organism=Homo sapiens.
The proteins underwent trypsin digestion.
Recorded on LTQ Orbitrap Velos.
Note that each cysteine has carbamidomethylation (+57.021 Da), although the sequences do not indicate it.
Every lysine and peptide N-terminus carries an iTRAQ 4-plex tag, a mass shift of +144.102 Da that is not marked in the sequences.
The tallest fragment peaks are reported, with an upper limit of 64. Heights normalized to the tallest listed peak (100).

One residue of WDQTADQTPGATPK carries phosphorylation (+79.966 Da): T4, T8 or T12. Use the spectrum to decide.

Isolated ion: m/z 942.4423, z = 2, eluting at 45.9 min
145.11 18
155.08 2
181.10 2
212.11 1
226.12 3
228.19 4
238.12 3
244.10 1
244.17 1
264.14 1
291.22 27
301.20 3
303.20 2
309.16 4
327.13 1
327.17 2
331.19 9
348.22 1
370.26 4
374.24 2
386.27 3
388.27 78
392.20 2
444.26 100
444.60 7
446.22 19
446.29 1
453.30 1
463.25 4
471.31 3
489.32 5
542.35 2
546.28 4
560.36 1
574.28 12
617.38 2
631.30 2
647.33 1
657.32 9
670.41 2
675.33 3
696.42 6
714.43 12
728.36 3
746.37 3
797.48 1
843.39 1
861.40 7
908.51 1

T8 is the modified position, so the peptide reads WDQTADQT[Phospho]PGATPK. b_4 at 675.33, b_5 at 746.37 and b_6 at 861.40 can be explained by T8 but not by T4. The evidence from y_3 at 489.32, y_5 at 617.38 and y_6 at 714.43 fits T8 and not T12.

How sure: 99%
Ions assigned: whole tag 145.11, int(PG) 155.08, int(PGA) 226.12, int(DQ) 244.10, y_1 291.22, a_1 303.20, int(PGAT) 327.17, b_1 331.19, y_2-H2O 370.26, y_2 388.27, b_2 446.22, y_3-H2O 471.31, y_3 489.32, y_4-H2O 542.35, a_3 546.28, y_4 560.36, b_3 574.28, y_5 617.38, a_4 647.33, b_4-H2O 657.32, b_4 675.33, y_6-H2O 696.42, y_6 714.43, b_5-H2O 728.36, b_5 746.37, b_6-H2O 843.39, b_6 861.40